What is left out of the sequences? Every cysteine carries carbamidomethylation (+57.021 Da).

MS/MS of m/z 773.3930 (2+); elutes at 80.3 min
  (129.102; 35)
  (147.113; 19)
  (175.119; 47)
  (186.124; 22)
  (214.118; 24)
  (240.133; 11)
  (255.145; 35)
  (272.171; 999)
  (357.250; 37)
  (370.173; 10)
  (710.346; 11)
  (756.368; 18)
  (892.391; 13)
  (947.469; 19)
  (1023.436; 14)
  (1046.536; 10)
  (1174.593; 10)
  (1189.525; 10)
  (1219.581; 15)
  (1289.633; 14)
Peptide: KQDGAVAMEMQPLK
Assignment confidence: 90%
Modified residues: none | Elemental formula: C65H112N18O21S2 | Explained intensity: 12% | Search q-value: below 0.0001
Annotated peaks: [(147.11, "y1"), (357.25, "y3"), (947.47, "y8"), (1046.54, "y9"), (1174.59, "y11"), (1289.63, "y12"), (1189.53, "b11"), (129.10, "y1-18"), (240.13, "b2-17")]

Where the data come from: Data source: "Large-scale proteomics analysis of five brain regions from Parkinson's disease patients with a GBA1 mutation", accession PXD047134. Sample source (organism): Homo sapiens. Conditions of this sample: material: brain tissue; clinical group: idiopathic Parkinson's disease. Digested with trypsin. Fragmentation by HCD; spectra measured on Q Exactive HF.